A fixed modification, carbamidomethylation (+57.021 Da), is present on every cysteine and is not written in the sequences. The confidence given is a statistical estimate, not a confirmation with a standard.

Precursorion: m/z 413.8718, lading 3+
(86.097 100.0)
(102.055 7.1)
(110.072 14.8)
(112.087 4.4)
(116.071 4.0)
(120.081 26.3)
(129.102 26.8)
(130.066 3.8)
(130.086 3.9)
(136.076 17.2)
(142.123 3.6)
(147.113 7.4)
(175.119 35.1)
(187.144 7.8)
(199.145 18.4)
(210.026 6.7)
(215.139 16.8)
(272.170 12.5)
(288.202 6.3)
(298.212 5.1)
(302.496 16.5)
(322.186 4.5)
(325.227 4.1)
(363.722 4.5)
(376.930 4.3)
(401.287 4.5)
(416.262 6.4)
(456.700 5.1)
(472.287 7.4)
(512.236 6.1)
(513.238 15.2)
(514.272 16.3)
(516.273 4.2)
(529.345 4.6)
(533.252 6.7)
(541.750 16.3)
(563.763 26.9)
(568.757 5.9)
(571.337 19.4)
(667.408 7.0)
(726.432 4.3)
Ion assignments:
  175.12 y1 +R
  416.26 y3 +IQ
  456.70 y7++
  513.24 y8++ +I
  563.76 y9++ +T
  215.14 b2 +LT
  187.14 a2
  86.10 imm L/I
  112.09 imm R-NH3
Peptide matches:
1. LTISEQNIQR with a calcium ion in place of two protons (+37.947 Da); the site is not settled (confidence 90%)

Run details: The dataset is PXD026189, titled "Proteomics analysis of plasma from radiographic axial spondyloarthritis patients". Species: Homo sapiens. Plasma proteomics of biologic-naive axial spondyloarthritis patients before and during treatment with the TNF inhibitor adalimumab, sampled at baseline, day 3-5, week 2 and week 14. Patients were classified as responders or non-responders by ASAS20 at week 14 to find markers of treatment effect and response. The sample: material: depleted plasma; time: baseline; treatment: none (pre-treatment); clinical group: axial spondyloarthritis, responder. The peptides result from digestion with trypsin. Mass spectrometer used: Q Exactive HF.